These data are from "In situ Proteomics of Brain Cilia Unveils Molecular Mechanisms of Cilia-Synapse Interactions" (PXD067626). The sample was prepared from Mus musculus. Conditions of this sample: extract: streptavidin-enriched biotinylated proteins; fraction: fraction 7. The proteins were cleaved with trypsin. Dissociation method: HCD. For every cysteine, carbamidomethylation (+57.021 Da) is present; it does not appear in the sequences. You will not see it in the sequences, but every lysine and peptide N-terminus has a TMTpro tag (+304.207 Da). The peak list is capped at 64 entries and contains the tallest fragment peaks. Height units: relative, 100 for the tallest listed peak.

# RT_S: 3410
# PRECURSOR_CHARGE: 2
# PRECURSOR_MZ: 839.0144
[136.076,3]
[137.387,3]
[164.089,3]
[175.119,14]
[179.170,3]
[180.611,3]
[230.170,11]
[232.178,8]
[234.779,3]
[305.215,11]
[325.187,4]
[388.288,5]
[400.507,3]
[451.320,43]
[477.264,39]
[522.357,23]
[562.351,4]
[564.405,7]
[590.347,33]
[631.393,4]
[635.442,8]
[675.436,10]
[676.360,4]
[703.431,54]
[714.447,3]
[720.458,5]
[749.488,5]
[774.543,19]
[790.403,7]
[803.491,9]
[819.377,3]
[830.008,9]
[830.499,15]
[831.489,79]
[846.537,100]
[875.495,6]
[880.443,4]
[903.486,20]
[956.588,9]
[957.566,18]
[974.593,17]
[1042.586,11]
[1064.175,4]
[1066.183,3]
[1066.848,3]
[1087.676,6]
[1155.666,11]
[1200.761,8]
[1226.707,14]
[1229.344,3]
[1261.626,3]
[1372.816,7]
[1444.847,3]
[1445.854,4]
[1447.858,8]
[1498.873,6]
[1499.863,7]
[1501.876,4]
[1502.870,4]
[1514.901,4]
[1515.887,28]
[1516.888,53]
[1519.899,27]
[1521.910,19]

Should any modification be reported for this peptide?
No, there is none to report.

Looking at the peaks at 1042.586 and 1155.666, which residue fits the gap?
Difference 113.080, in line with leucine or isoleucine (L/I) (residue mass 113.084).

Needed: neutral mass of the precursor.
The neutral mass is 1676.014 Da, from (m/z − 1.00728) × 2.

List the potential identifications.
GDLIQPNLAK
Confidence in the match: 0.99
Other contenders: none

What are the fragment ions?
451.320 y1; 522.357 y2; 635.442 y3; 749.488 y4; 846.537 y5; 974.593 y6; 1087.676 y7; 1200.761 y8; 477.264 b2; 590.347 b3; 703.431 b4; 831.489 b5; 1042.586 b7; 1155.666 b8; 1226.707 b9; 957.566 y6-17; 562.351 a3; 675.436 a4; 803.491 a5; 830.008 p-18^2; 830.499 p-17^2; 325.187 PNL internal; 305.215 tag ion

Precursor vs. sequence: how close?
From the calculated m/z, 839.0132, an error of +1.5 ppm follows.

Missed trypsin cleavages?
None.

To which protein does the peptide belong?
Divergent protein kinase domain 1B (Dipk1b, Q99ML4), residues 359 to 368.